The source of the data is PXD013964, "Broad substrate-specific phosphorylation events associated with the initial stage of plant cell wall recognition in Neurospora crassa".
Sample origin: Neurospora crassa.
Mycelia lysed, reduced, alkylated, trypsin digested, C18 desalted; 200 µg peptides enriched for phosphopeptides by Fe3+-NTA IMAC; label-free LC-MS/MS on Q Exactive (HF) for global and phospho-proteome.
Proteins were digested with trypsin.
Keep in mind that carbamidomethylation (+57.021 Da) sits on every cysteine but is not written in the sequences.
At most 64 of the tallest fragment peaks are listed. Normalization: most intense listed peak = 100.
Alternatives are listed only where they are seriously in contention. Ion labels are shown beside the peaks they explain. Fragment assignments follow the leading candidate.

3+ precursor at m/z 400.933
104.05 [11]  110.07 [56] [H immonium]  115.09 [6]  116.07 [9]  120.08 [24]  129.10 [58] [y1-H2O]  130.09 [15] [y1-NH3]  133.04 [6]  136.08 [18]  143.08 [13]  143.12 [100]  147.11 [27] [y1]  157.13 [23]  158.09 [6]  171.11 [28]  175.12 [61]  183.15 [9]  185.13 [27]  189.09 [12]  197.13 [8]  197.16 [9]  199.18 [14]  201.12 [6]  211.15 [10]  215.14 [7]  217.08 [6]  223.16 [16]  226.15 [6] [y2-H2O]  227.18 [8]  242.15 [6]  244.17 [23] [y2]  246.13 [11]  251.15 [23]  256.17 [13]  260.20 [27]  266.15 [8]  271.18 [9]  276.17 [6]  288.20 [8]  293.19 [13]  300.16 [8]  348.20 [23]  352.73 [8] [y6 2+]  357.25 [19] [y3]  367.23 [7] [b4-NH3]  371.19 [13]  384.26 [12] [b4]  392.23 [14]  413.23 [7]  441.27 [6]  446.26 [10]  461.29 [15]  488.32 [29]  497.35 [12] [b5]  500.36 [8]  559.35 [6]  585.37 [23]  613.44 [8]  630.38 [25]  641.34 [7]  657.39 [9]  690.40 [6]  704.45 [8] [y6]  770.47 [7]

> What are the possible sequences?
KLAALPLHIPK
How sure: secure, 99%

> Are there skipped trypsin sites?
1 left uncut: after K1.

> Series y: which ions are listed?
y1, y2, y3 and y6.

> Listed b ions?
b4 and b5.